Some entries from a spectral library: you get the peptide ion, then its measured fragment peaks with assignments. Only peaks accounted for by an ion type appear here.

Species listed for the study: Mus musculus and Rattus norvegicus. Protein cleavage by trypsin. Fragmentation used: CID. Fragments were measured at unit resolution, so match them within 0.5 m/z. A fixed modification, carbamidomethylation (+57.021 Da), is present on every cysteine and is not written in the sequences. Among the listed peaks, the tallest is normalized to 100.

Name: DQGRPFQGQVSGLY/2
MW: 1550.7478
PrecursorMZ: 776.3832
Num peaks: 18
457.16 12 b4
526.21 10 a5
538.40 5 y5
557.32 7 b10 2+
629.37 21 b12 2+
677.05 38 b13-H2O 2+
685.82 100 b13 2+
701.41 11 b6
723.25 10 y7
829.41 18 b7
886.57 6 b8
996.59 7 b9-H2O
998.56 6 y9
1014.46 18 b9
1095.56 18 y10
1113.58 32 b10
1200.60 13 b11
1257.70 5 b12
Probability correct: 0.99